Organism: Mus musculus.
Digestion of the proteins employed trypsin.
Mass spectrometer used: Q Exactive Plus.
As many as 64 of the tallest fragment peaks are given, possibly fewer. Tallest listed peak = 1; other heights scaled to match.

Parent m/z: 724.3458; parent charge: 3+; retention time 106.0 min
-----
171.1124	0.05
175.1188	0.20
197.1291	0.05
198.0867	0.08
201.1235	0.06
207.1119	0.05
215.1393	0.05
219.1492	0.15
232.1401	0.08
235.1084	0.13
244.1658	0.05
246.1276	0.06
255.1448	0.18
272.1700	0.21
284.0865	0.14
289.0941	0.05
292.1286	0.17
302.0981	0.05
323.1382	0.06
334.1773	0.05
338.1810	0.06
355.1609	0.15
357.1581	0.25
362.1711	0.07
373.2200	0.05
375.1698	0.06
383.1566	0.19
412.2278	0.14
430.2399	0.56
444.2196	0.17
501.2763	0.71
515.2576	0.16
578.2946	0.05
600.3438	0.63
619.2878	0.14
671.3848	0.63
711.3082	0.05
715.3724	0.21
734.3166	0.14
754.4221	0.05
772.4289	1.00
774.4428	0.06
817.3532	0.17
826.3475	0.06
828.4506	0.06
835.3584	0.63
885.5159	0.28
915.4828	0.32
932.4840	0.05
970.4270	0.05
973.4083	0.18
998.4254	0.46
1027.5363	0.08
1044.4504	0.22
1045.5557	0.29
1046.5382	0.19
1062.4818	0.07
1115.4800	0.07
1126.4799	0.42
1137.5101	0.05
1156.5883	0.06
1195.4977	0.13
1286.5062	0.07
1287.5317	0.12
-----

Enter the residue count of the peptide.
19 residues long.

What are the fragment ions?
772.4289 [y8], 501.2763 [y5], 600.3438 [y6], 671.3848 [y7], 835.3584 [b7], 430.2399 [y4], 998.4254 [b8], 1126.4799 [b9], 1045.5557 [y10], 885.5159 [y9], 357.1581 [int C[Carbamidomethyl]LT-H2O], 272.1700 [y2], 175.1188 [y1], 255.1448 [y2-NH3], 817.3532 [b7-H2O], 292.1286 [int YQ], 734.3166 [b6], 412.2278 [y4-H2O], 619.2878 [b5], 1027.5363 [y10-H2O], 1062.4818 [b9-CH4SO], 1286.5062 [b10], 375.1698 [int C[Carbamidomethyl]LT], 1156.5883 [y11-NH3], 970.4270 [a8], 215.1393 [int LT], 289.0941 [int QC[Carbamidomethyl]], 207.1119 [y4-NH3^2+], 373.2200 [y3], 171.1124 [int AV], 754.4221 [y8-H2O], 578.2946 [y11-H2O^2+], 197.1291 [int LT-H2O]

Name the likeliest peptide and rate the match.
RSM[Oxidation]IDDTYQC[Carbamidomethyl]LTAVAGTPR 99%

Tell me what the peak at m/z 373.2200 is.
It is y3 at m/z 373.2200: the last 3 residues (TPR), charge 1+.

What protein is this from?
Neurochondrin (Ncdn, Q9Z0E0), residues 149 to 167.